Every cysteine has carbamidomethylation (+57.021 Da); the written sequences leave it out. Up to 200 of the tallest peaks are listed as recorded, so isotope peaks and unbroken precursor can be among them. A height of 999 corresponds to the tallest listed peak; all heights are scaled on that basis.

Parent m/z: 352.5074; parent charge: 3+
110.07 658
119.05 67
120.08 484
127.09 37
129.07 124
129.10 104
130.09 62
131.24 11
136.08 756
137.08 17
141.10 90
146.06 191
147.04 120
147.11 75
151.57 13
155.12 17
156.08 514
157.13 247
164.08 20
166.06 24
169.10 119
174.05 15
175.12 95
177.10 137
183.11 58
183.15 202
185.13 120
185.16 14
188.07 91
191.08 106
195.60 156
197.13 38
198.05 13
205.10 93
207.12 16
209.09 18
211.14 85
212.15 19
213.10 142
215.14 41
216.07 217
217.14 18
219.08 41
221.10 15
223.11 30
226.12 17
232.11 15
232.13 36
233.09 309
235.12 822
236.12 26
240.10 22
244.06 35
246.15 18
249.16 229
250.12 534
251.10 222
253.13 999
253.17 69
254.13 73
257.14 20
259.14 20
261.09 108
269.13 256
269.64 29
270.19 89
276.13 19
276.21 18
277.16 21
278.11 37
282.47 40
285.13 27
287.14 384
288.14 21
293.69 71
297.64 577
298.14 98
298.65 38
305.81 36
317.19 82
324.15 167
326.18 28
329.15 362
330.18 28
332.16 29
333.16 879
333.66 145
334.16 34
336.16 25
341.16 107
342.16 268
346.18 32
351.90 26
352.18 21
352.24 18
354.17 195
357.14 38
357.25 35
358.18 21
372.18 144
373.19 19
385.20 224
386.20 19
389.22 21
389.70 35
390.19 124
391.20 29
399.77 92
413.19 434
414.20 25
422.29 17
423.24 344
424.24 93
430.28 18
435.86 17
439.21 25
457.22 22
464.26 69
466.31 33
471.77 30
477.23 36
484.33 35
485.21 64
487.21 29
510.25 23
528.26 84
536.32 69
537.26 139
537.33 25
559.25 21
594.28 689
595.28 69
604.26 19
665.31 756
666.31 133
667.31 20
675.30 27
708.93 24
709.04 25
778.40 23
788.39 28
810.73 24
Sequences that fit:
1) NYIAGFHPH (confidence 0.99)
Modifications: none
Calculated monoisotopic mass: 1054.4985 Da
Bonds covered: 7 of 8
From protein: 2-acylglycerol O-acyltransferase 2 (MOGAT2, Q3SYC2)
Location: 102-110
Species: Homo sapiens
Ion assignments:
110.07 immonium H
120.08 immonium F
129.07 int AG
136.08 immonium Y
137.08 immonium Y M+1
156.08 y1+
157.13 int IA-CO
177.10 int GF-CO
185.13 int IA
195.60 y3++
205.10 int GF
235.12 y2-H2O+
236.12 y2-H2O+ M+1
249.16 int YI-CO
250.12 a2+
253.13 y2+
254.13 y2+ M+1
257.14 int FH-CO
261.09 b2-NH3+
269.13 y4++
269.64 y4++ M+1
276.13 int AGF
277.16 int YI
278.11 b2+
285.13 int FH
297.64 y5++
298.14 y5++ M+1
298.65 y5++ M+2
333.16 y6++
333.66 y6++ M+1
334.16 y6++ M+2
342.16 int GFH
372.18 y3-H2O+
373.19 b3-H2O+
389.22 int IAGF
389.70 y7++
390.19 y3+
391.20 b3+
413.19 int AGFH
439.21 int GFHP
528.26 precursor++
537.26 y4+
594.28 y5+
595.28 y5+ M+1
665.31 y6+
666.31 y6+ M+1
778.40 y7+

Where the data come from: Species: Homo sapiens. Fragmentation was done with HCD.